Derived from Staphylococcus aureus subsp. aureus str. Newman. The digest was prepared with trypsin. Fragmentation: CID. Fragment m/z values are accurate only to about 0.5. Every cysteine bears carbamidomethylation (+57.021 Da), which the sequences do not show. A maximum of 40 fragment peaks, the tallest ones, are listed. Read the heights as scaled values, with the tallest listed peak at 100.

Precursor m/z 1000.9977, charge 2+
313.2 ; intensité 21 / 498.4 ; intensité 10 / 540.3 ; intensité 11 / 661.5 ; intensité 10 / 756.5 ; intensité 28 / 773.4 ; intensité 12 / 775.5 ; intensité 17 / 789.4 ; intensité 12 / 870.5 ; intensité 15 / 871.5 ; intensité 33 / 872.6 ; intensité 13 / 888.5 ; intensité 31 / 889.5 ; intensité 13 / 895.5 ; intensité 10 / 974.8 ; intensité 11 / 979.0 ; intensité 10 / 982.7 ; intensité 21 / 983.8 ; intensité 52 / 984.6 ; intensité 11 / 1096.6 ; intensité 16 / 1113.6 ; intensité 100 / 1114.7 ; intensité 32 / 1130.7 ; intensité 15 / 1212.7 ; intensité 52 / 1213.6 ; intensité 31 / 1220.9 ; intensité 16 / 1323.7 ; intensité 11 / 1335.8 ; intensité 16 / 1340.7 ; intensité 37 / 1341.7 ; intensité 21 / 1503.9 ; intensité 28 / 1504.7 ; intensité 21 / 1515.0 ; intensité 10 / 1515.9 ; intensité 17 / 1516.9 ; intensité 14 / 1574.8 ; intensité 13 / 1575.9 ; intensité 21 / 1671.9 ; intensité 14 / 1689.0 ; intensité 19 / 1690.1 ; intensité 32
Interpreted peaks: y10 (1113.6), y11 (1212.7), y12 (1340.7), y8 (871.5), y10 iso1 (1114.7), y11 iso1 (1213.6), b8 (888.5), y7 (756.5), y13 (1503.9), b14 (1575.9), y3 (313.2), y12 iso1 (1341.7), y13 iso1 (1504.7), b15 (1689.0), y10-17 (1096.6), b10 (1130.7), b8-18 (870.5), b15-17 (1671.9), y14 (1574.8), b8 iso1 (889.5), y8 iso1 (872.6), b7 (789.4), y12-17 (1323.7), y5 (540.3), b5 (498.4), b6 (661.5)
Likeliest peptide: LAEIAYQVNQDTDNIGAR(+10) [99%]
Modifications: a heavy SILAC label on R18 | Formula: C78[13C]6H135N21[15N]4O31 | Precursor mass error: -1.5 ppm | Intensity explained: 71% | Protein's organism: Staphylococcus aureus | Order not fixed by the main ion series: L1-I4, N9-Q10, T12-D13, G16-R18